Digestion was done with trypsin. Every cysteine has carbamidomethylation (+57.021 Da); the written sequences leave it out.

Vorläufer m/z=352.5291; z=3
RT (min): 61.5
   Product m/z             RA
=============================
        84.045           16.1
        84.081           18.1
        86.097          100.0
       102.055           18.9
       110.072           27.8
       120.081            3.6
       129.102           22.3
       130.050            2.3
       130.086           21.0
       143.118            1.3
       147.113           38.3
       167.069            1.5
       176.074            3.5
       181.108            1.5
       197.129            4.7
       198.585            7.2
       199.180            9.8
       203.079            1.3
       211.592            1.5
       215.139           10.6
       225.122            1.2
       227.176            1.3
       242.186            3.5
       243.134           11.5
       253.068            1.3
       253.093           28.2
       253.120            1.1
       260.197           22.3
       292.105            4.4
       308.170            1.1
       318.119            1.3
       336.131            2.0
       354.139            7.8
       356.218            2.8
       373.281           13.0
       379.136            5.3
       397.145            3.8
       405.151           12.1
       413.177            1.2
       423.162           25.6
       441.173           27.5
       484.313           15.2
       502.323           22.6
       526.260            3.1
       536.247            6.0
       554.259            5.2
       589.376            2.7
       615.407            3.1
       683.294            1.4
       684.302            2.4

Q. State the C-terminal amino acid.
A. K = lysine.

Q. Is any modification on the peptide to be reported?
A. Modifications to report: none.

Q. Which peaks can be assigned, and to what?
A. 84.05 -> imm(E-H2O) | 84.08 -> imm(K-NH3) | 86.10 -> imm(L/I) | 102.06 -> imm(E) | 110.07 -> imm(H) | 129.10 -> y1-H2O | 130.09 -> y1-NH3 | 147.11 -> y1 | 199.18 -> LL-CO internal | 215.14 -> LE-CO internal | 225.12 -> LE-H2O internal | 227.18 -> LL internal | 242.19 -> y2-H2O | 243.13 -> LE internal | 253.09 -> b2 | 260.20 -> y2 | 336.13 -> b3-H2O | 354.14 -> b3 | 356.22 -> LEL internal | 373.28 -> y3 | 413.18 -> a4 | 423.16 -> b4-H2O | 441.17 -> b4 | 484.31 -> y4-H2O | 502.32 -> y4 | 526.26 -> a5 | 536.25 -> b5-H2O | 554.26 -> b5 | 615.41 -> y5 | 683.29 -> b6

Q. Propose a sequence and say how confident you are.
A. HDTSLELLK
P(correct): 0.99
Other contenders: nothing close

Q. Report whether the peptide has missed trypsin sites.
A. No site was missed.